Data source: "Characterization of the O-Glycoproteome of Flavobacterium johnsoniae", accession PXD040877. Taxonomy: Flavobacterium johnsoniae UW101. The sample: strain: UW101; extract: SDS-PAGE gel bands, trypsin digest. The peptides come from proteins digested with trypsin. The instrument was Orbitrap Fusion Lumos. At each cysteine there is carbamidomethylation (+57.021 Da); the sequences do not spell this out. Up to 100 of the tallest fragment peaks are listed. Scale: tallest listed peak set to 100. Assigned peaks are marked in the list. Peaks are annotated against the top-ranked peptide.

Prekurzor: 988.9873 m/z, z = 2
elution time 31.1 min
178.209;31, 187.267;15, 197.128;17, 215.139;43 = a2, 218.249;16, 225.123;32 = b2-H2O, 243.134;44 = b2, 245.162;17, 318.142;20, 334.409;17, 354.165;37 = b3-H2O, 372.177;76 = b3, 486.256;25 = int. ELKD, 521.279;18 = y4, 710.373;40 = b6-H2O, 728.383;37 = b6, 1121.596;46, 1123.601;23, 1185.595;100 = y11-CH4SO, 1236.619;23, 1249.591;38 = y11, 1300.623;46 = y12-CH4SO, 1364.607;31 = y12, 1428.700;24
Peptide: EIELKDPLENM[+15.9949]GAQM[+15.9949]VK (very likely, 90%)
Theoretical neutral mass: 1975.9595 Da
Mass error: +0.3 ppm
Bond coverage: 5 of 16
Protein: Chaperonin GroEL (groEL, A5FIV1)
Location: 58-74
Taxon: Flavobacterium johnsoniae
Residues the ladder does not order: E1-I2, L4-K5, P7-A13, Q14-K17